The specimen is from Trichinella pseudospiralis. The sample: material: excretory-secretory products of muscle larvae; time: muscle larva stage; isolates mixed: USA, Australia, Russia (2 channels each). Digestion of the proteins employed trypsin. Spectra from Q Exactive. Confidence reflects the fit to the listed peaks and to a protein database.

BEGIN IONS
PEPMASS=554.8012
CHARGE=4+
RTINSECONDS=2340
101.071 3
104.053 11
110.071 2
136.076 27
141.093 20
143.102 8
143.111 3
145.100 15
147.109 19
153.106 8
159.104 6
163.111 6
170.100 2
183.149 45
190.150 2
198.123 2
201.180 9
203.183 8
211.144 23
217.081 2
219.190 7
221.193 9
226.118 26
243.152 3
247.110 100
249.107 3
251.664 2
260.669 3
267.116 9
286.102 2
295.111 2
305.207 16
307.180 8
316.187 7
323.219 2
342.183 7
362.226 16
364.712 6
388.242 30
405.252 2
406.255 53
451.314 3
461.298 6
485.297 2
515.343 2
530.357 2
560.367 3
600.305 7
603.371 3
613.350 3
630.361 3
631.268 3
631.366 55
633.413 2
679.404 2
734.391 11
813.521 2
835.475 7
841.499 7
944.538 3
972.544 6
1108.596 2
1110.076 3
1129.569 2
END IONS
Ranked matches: {"[+304.2054]-TPQPIMYSDTVK[+304.2054]PM": 0.90}
Chemical formula: C85[13C]14H162N22[15N]2O28S2; Calculated mass: 2215.1842 Da; Error: -3.8 ppm; Share of listed intensity explained: 60%; Bond coverage: 6 of 13; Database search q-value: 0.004; Peptide ends: one end was not made by the enzyme
Labelled peaks: imm. Q = 101.071; imm. M = 104.053; imm. Y = 136.076; internal PI-CO = 183.149; internal PQ-CO = 198.123; internal PI = 211.144; internal DT = 217.081; internal PQ = 226.118; y2+ = 247.110; tag ion = 305.207; internal PIM = 342.183; b1+ = 406.255; b2-H2O+ = 485.297; internal K[+304.2054]P = 530.357; a3+ = 603.371; b3-H2O+ = 613.350; b3+ = 631.366; internal TVK[+304.2054] = 633.413; y3+ = 679.404; b5+ = 841.499; a6+ = 944.538; b6+ = 972.544